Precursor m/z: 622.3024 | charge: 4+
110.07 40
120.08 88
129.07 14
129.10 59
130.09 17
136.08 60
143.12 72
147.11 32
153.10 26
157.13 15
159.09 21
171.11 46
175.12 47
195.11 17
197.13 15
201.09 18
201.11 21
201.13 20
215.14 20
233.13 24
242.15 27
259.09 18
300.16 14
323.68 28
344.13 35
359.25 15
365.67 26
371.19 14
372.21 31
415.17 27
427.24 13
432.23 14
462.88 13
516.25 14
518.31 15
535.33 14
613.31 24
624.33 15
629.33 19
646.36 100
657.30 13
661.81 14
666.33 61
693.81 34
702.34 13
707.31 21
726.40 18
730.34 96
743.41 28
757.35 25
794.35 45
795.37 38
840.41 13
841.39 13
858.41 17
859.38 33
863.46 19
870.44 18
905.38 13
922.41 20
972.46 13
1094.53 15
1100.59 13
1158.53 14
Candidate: KFELQPPPYPMDALEPHM(ox)SSR
How sure: high, 85%
Elemental formula: C111H168N28O33S2; Theoretical neutral mass: 2485.1770 Da; Mass error: +1.4 ppm; Bonds covered: 9 of 20; Observed mass: 2485.180 Da; Specificity: one end was not made by the enzyme; Residues the ladder does not order: K1-L4, P7-Y9, P10-M11, D12-A13, P16-S20
Labelled peaks: imm. H (110.07), imm. F (120.08), imm. Y (136.08), y1 (175.12), internal PP (195.11), internal LQ (242.15), internal DAL (300.16), b5²⁺ (323.68), internal PMD (344.13), y6²⁺ (365.67), b6²⁺ (372.21), internal PMDA (415.17), y4-CH4SO (432.23), y12³⁺ (462.88), b4 (518.31), b5-NH3 (629.33), b5 (646.36), internal PMDALE (657.30), y12-CH4SO²⁺ (661.81), y6-CH4SO (666.33), y12²⁺ (693.81), y6 (730.34), b6 (743.41), y7 (859.38), b15-NH3²⁺ (870.44), y8 (972.46), y10-CH4SO (1094.53), b9 (1100.59), y10 (1158.53)

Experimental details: enzyme=trypsin. Fragmentation mode: HCD.